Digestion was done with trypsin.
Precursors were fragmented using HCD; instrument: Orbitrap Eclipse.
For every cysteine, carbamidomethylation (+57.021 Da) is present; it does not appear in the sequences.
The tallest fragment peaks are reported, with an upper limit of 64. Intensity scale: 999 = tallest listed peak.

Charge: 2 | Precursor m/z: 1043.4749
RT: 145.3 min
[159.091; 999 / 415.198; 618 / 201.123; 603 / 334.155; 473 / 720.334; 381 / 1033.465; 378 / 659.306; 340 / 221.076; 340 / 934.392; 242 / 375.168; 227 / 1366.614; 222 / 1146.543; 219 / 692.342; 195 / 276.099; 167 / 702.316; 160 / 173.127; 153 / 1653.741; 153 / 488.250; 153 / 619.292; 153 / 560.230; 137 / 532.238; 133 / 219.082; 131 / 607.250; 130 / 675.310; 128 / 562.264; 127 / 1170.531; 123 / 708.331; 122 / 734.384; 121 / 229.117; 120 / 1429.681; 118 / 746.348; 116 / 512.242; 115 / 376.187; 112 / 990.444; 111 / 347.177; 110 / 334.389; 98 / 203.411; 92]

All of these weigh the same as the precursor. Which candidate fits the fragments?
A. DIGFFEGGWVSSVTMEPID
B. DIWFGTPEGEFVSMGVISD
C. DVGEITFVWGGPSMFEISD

Select B (DIWFGTPEGEFVSMGVISD).

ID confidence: 99%
Peak identities:
221.076  y(2)
334.155  y(3)
708.331  y(7)
1366.614  y(13)
229.117  b(2)
415.198  b(3)
562.264  b(4)
619.292  b(5)
720.334  b(6)
1653.741  b(15)
702.316  b(6)-H2O
201.123  a(2)
692.342  a(6)
276.099  internal SMG
375.168  internal VSMG
376.187  internal EFV
560.230  internal PEGEF
659.306  internal PEGEFV
159.091  imm(W)